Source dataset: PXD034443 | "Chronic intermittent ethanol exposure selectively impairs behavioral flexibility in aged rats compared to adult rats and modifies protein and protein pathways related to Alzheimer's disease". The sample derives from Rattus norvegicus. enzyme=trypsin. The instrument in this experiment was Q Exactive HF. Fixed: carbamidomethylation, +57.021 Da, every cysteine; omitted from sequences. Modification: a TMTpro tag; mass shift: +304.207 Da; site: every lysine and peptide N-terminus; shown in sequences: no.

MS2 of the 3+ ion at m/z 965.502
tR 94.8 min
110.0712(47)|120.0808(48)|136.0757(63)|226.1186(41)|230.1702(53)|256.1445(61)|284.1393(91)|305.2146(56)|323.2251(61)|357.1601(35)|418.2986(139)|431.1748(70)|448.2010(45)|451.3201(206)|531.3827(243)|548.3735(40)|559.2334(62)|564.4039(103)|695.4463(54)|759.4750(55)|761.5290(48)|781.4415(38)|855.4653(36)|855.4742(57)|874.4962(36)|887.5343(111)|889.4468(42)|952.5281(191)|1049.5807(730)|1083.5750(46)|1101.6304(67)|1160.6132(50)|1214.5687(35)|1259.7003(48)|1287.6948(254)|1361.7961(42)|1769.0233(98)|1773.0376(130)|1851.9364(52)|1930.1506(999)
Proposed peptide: LLPMQVDGEPWM[+15.9949]QPPCMIK (99%)
Modifications: oxidation on M12
Explained intensity: 58%
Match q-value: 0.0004
From protein: Diacylglycerol kinase gamma (Dgkg, P49620)
Protein's organism: Rattus norvegicus
Precursor neutral mass: 2893.484 Da
Peak annotations: 1049.58 is y6; 1287.69 is b9; 531.38 is b2; 451.32 is y1; 952.53 is y5; 418.30 is b1; 887.53 is b5; 564.40 is y2; 284.14 is PW internal; 431.17 is PWM[+15.9949] internal; 1101.63 is b7; 559.23 is PWM[+15.9949]Q internal; 256.14 is PW-CO internal; 855.47 is y4; 305.21 is cleaved tag; 759.48 is b4; 695.45 is y3; 1160.61 is y7-NH3; 1259.70 is a9; 226.12 is QP internal; 357.16 is PMQ internal